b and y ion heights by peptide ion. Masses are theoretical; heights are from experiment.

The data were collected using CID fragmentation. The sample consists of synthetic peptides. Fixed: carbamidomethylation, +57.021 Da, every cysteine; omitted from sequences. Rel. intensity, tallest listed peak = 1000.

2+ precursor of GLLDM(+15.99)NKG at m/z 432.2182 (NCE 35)
171.113	260 (b2);
204.134	20 (y2);
284.197	170 (b3);
318.177	50 (y3);
347.165	1000 (y6++);
394.702	480 (b7++);
399.224	80 (b4);
403.707	80 (y7++);
465.213	100 (y4);
546.259	100 (b5);
580.240	670 (y5);
660.302	40 (b6);
693.324	750 (y6)

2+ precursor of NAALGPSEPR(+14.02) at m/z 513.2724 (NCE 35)
186.087	130 (b2);
257.124	400 (b3);
286.187	90 (y2);
370.208	450 (b4);
385.214	20 (y7++);
415.230	10 (y3);
420.732	150 (y8++);
427.230	210 (b5);
456.251	20 (y9++);
599.315	400 (y5);
656.336	1000 (y6);
740.357	60 (b8);
769.420	410 (y7);
840.457	110 (y8)

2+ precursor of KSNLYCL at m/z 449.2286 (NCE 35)
132.102	120 (y1);
216.134	30 (b2);
292.133	690 (y2);
303.666	50 (b5++);
330.177	50 (b3);
383.681	690 (b6++);
443.261	390 (b4);
455.196	230 (y3);
568.280	60 (y4);
606.325	950 (b5);
682.323	30 (y5);
766.355	1000 (b6);
769.355	10 (y6)

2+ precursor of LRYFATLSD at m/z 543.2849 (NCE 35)
221.077	350 (y2);
270.192	40 (b2);
334.161	130 (y3);
376.708	20 (b6++);
433.256	210 (b3);
435.209	150 (y4);
476.766	640 (b8++);
486.743	40 (y8++);
506.246	90 (y5);
580.324	110 (b4);
651.361	240 (b5);
653.314	30 (y6);
752.409	330 (b6);
816.377	70 (y7);
865.493	1000 (b7);
952.525	70 (b8)

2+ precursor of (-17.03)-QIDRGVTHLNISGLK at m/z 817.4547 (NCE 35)
260.197	20 (y2);
317.218	90 (y3);
372.734	40 (y7++);
377.198	10 (b7++);
404.250	310 (y4);
445.728	160 (b8++);
496.251	90 (b4);
502.270	90 (b9++);
517.334	120 (y5);
541.322	10 (y10++);
553.273	60 (b5);
559.291	930 (b10++);
569.833	20 (y11++);
615.833	360 (b11++);
631.377	1000 (y6);
647.883	840 (y12++);
652.341	260 (b6);
659.349	120 (b12++);
687.860	690 (b13++);
705.397	50 (y13++);
744.461	690 (y7);
753.389	680 (b7);
761.939	30 (y14++);
881.520	220 (y8);
890.448	360 (b8);
982.568	180 (y9);
1003.532	490 (b9);
1081.636	30 (y10);
1117.575	270 (b10);
1138.658	110 (y11);
1230.659	340 (b11);
1317.691	110 (b12);
1374.712	80 (b13);
1487.797	90 (b14)

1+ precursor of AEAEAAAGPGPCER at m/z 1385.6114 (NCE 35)
561.245	40 (y4);
618.266	10 (y5);
715.319	80 (y6);
772.341	100 (y7);
843.378	80 (y8);
914.415	80 (y9);
985.452	780 (y10);
1114.495	30 (y11);
1185.532	1000 (y12);
1211.500	50 (b13);
1314.574	20 (y13)

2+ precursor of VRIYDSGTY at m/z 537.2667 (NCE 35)
182.081	470 (y1);
256.177	70 (b2);
283.129	100 (y2);
340.150	60 (y3);
369.261	40 (b3);
396.206	10 (b7++);
427.182	80 (y4);
446.730	410 (b8++);
487.733	70 (y8++);
532.324	40 (b4);
647.351	210 (b5);
705.273	40 (y6);
734.383	100 (b6);
791.405	150 (b7);
818.357	120 (y7);
892.452	1000 (b8)

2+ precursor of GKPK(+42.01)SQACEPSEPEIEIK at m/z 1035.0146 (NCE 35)
389.239	20 (y3);
453.282	20 (b4);
502.324	50 (y4);
540.314	20 (b5);
665.813	10 (y11++);
668.373	30 (b6);
671.309	10 (b12++);
728.419	360 (y6);
739.410	40 (b7);
765.361	10 (y13++);
784.357	20 (b14++);
808.877	60 (y14++);
840.898	10 (b15++);
857.461	30 (y7);
893.930	10 (y15++);
899.440	40 (b8);
905.420	60 (b16++);
942.456	1000 (y16++);
944.494	30 (y8);
961.962	30 (b17++);
1006.504	10 (y17++);
1028.483	40 (b9);
1041.546	120 (y9);
1170.589	70 (y10);
1212.568	20 (b11);
1330.620	80 (y11);
1341.610	260 (b12);
1401.657	110 (y12);
1529.715	20 (y13);
1567.706	30 (b14);
1616.747	90 (y14);
1680.790	40 (b15);
1809.832	40 (b16)